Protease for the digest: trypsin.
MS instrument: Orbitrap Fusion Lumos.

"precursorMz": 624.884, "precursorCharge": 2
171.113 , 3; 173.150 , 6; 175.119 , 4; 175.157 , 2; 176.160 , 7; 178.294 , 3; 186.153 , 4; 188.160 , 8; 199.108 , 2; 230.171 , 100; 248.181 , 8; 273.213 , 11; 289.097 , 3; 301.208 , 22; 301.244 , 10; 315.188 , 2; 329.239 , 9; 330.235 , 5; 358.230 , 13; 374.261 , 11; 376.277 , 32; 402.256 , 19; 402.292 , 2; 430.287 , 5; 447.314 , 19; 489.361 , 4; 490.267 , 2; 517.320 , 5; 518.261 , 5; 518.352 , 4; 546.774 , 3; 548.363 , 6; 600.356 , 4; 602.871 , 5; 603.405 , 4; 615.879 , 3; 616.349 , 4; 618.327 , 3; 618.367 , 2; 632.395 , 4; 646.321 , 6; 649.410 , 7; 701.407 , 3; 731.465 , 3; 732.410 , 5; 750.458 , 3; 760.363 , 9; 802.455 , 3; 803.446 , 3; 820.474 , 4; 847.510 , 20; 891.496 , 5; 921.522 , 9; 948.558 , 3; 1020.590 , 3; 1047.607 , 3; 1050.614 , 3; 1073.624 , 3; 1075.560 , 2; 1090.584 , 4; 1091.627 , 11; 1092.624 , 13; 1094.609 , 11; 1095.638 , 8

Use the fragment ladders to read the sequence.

For the precursor at m/z 624.884 in charge state 2+, the neutral mass is 1247.753 Da.

With water plus a proton (19.018) as the starting point, the y ladder from the C-terminus reads:
y1 376.277: +357.259 = K(+229.16)
y2 447.314: +71.037 = A
y3 548.363: +101.049 = T
y4 649.410: +101.047 = T
y5 750.458: +101.048 = T
y6 847.510: +97.052 = P
y7 948.558: +101.048 = T
Mass difference, last y ion to MH+: 300.20 = A with the terminal +229.16

Here is the b series, read from the N-terminus and starting from a proton (1.007):
b1 301.208: +300.201 = A with the terminal +229.16
b2 402.256: +101.048 = T
b4 600.356: +198.100 = a gap (could be P + T, in either order)
b5 701.407: +101.051 = T
b6 802.455: +101.048 = T
Interval from the last b ion to the full peptide (MH+ less H2O): 428.30 = a gap (could be A + K(+229.16), in either order)

For the matched peptide, (tmt)-ATPTTTAK(tmt), the calculated mass is 1247.749 Da.

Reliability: 99%
Identified fragments:
230.171,whole tag
273.213,a1
301.208,b1
374.261,a2
376.277,y1
402.256,b2
430.287,y2-NH3
447.314,y2
548.363,y3
600.356,b4
615.879,p-H2O²⁺
649.410,y4
701.407,b5
750.458,y5
802.455,b6
847.510,y6
948.558,y7